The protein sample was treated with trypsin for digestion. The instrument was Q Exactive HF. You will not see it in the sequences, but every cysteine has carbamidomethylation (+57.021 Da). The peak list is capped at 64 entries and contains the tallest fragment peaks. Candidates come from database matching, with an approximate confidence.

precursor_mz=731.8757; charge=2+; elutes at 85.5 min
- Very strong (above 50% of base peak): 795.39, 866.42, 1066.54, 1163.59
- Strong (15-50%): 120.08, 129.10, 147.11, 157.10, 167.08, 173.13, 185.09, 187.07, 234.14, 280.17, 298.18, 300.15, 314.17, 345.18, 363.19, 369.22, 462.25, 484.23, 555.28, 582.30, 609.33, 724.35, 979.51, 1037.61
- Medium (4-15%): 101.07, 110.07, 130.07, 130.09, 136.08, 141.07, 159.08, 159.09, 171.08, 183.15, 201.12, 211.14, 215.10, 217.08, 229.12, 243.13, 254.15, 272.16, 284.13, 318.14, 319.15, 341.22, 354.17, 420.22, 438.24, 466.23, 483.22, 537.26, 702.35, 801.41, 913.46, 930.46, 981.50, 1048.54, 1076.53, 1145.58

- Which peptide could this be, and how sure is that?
  ADLPSLAADFVESK
Assignment confidence: firm

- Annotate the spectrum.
  immonium F (120.08), y(1)-H2O (129.10), y(1)-NH3 (130.09), y(1) (147.11), int. PS-CO (157.10), a(2) (159.08), int. PS-H2O (167.08), int. SL-CO (173.13), int. LP-CO (183.15), int. PS (185.09), b(2) (187.07), int. SL (201.12), int. LP (211.14), int. ES (217.08), int. DL (229.12), y(2) (234.14), a(3) (272.16), int. LPS-H2O (280.17), int. LPS (298.18), b(3) (300.15), y(3)-H2O (345.18), y(3) (363.19), y(4) (462.25), b(5)-H2O (466.23), int. PSLAAD (555.28), y(11) 2+ (582.30), y(5) (609.33), y(6) (724.35), y(7) (795.39), y(8) (866.42), y(9) (979.51), y(10)-H2O (1048.54), y(10) (1066.54), y(11)-H2O (1145.58), y(11) (1163.59)